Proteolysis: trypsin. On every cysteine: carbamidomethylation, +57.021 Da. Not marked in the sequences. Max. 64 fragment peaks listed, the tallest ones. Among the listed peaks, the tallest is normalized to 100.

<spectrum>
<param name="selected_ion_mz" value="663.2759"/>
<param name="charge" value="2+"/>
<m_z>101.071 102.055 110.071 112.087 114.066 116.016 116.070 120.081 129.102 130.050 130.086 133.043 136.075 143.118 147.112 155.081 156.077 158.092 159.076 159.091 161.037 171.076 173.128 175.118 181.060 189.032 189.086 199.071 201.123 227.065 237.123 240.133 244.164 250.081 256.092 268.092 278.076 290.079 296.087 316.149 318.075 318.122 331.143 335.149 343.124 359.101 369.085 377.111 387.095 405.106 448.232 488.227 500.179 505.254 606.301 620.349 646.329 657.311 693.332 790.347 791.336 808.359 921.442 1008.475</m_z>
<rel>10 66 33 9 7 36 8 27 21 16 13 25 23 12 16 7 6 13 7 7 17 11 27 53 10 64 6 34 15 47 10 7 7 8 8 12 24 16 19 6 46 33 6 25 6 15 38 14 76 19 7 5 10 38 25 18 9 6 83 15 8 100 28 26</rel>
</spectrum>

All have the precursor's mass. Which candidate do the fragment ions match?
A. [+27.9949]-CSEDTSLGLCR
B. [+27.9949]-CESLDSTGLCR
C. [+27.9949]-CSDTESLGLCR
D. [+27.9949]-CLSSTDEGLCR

B, i.e. [+27.9949]-CESLDSTGLCR. Matched fragment ions of the b and y series: 7 for A, 12 for B, 5 for C and 5 for D.

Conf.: 0.90
Ions assigned: 808.36 (y7+) | 693.33 (y6+) | 387.10 (b3-H2O+) | 102.06 (imm(E)) | 189.03 (b1+) | 175.12 (y1+) | 318.08 (b2+) | 505.25 (y4+) | 318.12 (y2-NH3+) | 921.44 (y8+) | 173.13 (internal SL-CO) | 1008.48 (y9+) | 606.30 (y5+) | 335.15 (y2+) | 133.04 (imm(C(cam))) | 405.11 (b3+) | 161.04 (a1+) | 290.08 (a2+) | 790.35 (y7-H2O+) | 201.12 (internal SL) | 377.11 (a3+) | 158.09 (y1-NH3+) | 171.08 (internal ST-H2O) | 500.18 (b4-H2O+) | 112.09 (imm(R-NH3)) | 791.34 (y7-NH3+) | 448.23 (y3+) | 159.08 (internal TG) | 316.15 (internal SLD) | 189.09 (internal ST) | 331.14 (internal GLC) | 488.23 (y4-NH3+)